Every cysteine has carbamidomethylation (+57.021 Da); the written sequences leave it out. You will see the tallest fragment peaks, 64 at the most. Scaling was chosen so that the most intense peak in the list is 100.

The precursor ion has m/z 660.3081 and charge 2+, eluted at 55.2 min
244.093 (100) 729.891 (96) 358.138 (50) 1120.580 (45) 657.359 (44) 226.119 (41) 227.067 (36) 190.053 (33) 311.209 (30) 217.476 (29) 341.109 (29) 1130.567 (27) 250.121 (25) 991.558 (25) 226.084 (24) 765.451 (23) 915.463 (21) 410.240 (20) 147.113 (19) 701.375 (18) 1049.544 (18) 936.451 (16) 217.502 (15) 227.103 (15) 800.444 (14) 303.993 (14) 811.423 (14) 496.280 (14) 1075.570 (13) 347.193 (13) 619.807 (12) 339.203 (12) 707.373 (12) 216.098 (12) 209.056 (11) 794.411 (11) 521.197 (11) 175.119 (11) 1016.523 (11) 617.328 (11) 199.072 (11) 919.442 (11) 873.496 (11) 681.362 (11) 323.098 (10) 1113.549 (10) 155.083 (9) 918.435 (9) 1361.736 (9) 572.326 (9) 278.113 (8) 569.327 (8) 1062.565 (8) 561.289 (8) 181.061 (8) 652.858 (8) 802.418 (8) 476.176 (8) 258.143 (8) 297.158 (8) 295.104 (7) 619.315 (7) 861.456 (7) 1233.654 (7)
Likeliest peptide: (+42.01)-M(+15.99)NTDVEFHIR (probable)
Modifications: acetylation on the N-terminus and oxidation on M1
Mass error: +3.1 ppm
Share of listed intensity explained: 13%
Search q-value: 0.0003
Taxon: Danio rerio
Measured neutral mass: 1318.602 Da
Peak annotations: y1 (175.119), b1 (190.053), y4 (572.326), y5 (701.375), y6 (800.444), y7 (915.463), y8 (1016.523), y9-NH3 (1113.549), y9 (1130.567)

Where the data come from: The sample material stems from Danio rerio. Conditions of this sample: material: photoreceptor outer segments (retina); genotype: bbs1 knockout; time: adult, 5 months; extract: sucrose gradient enriched outer segments. The sample was digested using trypsin. Fragmentation was carried out by HCD, with Q Exactive HF as the instrument.